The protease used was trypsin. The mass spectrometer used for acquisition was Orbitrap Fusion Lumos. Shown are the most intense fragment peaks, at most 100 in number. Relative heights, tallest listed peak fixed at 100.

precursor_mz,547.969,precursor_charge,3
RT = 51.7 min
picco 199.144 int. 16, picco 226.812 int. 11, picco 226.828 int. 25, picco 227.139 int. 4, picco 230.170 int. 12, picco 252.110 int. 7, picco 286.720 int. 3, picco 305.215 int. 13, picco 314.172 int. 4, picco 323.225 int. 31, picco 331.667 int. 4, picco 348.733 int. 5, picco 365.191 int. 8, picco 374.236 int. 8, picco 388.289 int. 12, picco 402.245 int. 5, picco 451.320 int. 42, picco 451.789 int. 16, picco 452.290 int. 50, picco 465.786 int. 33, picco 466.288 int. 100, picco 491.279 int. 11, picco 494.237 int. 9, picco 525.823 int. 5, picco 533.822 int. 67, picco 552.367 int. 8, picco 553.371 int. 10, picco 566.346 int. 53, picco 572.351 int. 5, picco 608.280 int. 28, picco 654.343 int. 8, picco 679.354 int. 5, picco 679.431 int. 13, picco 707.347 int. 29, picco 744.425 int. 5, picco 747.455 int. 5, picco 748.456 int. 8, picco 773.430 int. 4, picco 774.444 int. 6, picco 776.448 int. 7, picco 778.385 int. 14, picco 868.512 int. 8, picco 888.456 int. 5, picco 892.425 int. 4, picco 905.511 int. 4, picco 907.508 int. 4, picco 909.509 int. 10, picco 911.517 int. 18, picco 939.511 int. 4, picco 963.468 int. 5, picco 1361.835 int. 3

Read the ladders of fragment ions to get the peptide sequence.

Precursor m/z 547.969, charge 3+, neutral mass 1640.885 Da.

y ions, from the C-terminus, starting at water plus a proton (19.018):
y1 451.320: +432.302 = K(+304.21)
y2 566.346: +115.026 = D
y3 679.431: +113.085 = L/I
From the final y ion to the whole peptide (MH+): 962.46 = an open gap

Series: b; read from: N-terminus; start: a proton (1.007):
b2 252.110: +251.103 = maybe H + N; order not shown
b3 365.191: +113.081 = L/I
b4 494.237: +129.046 = E
b5 608.280: +114.043 = N
b6 707.347: +99.067 = V
b7 778.385: +71.038 = A
b8 892.425: +114.040 = N
b9 963.468: +71.043 = A
Subtract the last b ion from the whole peptide (MH+, less water): 660.41 = an open gap

These singly charged ions give only part of the sequence: [gap 251.103]LENVANALDK[+304.2071]. L = Leu or Ile.

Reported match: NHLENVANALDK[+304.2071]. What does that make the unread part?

251.103 Da is NH, whose residues add up to 251.102.
Total: 1640.881 Da calculated, 1640.885 Da from the precursor.

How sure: near certain, 99%
Fragment ions: 252.110 [b2], 305.215 [intact tag], 365.191 [b3], 451.320 [y1], 494.237 [b4], 566.346 [y2], 608.280 [b5], 679.354 [a6], 679.431 [y3], 707.347 [b6], 778.385 [b7], 892.425 [b8], 963.468 [b9]